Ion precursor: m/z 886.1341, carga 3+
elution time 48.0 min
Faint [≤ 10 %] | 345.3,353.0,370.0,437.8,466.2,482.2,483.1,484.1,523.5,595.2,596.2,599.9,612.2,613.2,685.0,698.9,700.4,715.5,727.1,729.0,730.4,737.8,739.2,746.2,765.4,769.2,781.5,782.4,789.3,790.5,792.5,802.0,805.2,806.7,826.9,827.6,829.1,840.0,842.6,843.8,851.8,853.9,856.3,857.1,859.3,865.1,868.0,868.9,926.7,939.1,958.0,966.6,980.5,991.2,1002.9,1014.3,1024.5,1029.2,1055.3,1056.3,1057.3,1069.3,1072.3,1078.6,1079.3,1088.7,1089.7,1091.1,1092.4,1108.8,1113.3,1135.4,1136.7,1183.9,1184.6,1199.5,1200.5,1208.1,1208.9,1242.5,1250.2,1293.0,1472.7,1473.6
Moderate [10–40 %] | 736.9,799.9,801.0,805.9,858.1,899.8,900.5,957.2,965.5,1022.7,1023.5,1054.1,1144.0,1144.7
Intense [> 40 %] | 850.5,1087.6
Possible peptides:
1. AGLQIEDMVVQPLAISSVAMNKGER	confident
Theoretical neutral mass: 2655.3724 Da | Error: +3.0 ppm | Source protein: Cell division protein FtsA (ftsA, A0A2T5IR26) | Residues: 191-215 | Taxon: Trichococcus patagoniensis | Precursor neutral mass: 2655.380 Da
Peak labels:
805.2	y7+
1472.7	y14+
736.9	y14++
801.0	y15++
850.5	y16++
899.8	y17++
965.5	y18++
1022.7	y19++
1087.6	y20++
1144.0	y21++
1208.1	y22++
805.9	y22+++
483.1	b5+
612.2	b6+
727.1	b7+
858.1	b8+
957.2	b9+
1056.3	b10+
1184.6	b11+
799.9	y22-H2O+++ or y22-NH3+++
484.1	b5+ isotope
613.2	b6+ isotope
859.3	b8+ isotope
958.0	b9+ isotope
1057.3	b10+ isotope
1473.6	y14+ isotope

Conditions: Species sampled: Trichococcus patagoniensis. Sample conditions: strain: DSM 18806T; material: cells; treatment: growth at 30 °C; extract: French press lysate, in-gel tryptic digest; fraction: gel slice b. Cleavage enzyme: trypsin. The instrument was LTQ Orbitrap, and the fragmentation method was CID. Fragments were measured at unit resolution, so match them within 0.5 m/z.